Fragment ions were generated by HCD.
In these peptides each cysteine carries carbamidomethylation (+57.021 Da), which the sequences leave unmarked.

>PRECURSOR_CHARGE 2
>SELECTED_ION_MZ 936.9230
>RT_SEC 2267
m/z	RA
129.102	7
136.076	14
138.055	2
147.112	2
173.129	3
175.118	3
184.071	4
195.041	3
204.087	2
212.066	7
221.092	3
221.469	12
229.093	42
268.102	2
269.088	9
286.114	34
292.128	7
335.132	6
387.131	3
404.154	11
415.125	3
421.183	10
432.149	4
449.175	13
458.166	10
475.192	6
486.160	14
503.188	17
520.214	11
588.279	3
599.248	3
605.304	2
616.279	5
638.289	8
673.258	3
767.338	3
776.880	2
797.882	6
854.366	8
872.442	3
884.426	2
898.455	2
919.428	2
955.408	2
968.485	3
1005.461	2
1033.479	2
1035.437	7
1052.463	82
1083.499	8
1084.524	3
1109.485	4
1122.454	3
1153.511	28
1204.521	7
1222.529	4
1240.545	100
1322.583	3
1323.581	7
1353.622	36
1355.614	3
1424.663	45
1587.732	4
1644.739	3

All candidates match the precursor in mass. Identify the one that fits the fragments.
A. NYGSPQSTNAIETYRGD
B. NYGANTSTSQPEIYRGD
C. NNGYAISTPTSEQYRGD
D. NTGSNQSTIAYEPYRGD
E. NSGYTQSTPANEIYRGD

Candidate C.

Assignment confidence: near certain
Fragment assignments:
638.289 y5
767.338 y6
854.366 y7
955.408 y8
1052.463 y9
1153.511 y10
1240.545 y11
1353.622 y12
1424.663 y13
1587.732 y14
1644.739 y15
229.093 b2
286.114 b3
449.175 b4
520.214 b5
1035.437 y9-NH3
1222.529 y11-H2O
212.066 b2-NH3
268.102 b3-H2O
269.088 b3-NH3
432.149 b4-NH3
503.188 b5-NH3
616.279 b6-NH3
421.183 a4
221.092 internal-GY
292.128 internal-QY
335.132 internal-NGY
136.076 immonium Y